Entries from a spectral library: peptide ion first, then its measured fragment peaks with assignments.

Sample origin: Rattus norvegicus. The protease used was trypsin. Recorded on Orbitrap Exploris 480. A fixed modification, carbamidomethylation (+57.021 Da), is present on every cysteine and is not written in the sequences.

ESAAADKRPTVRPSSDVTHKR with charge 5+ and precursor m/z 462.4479
129.1022 10
131.0815 9 SA-CO internal
143.0816 7 AA internal
147.1127 8
159.0766 6 SA internal
171.0763 8
175.1189 15 y1
189.0869 5 a2
199.0716 6 b2-H2O
224.1029 5
226.3202 9
226.3364 8
270.1082 5 b3-H2O
276.1552 5
303.2143 8 y2
341.1453 4 b4-H2O
361.7018 4
405.0262 4 y18^5
405.2264 3 y18^5 iso1
440.2733 16 y3
458.8451 12 precursor-H2O^5
459.0467 11 precursor-NH3^5
459.2469 8 precursor-NH3^5 iso1
459.4481 6 precursor-NH3^5 iso2
541.3210 10 y4
640.3878 8 y5
878.4741 4
922.5004 100
1090.5889 3
1124.6176 11
1310.6815 8
1381.7173 12
1452.7567 5
1479.8058 5 y13
1650.8162 6 b16-H2O
1764.0000 48 y15
1879.0269 10 y16
1950.0627 37 y17
2021.0999 49 y18
2092.1357 12 y19
Conf.: 99%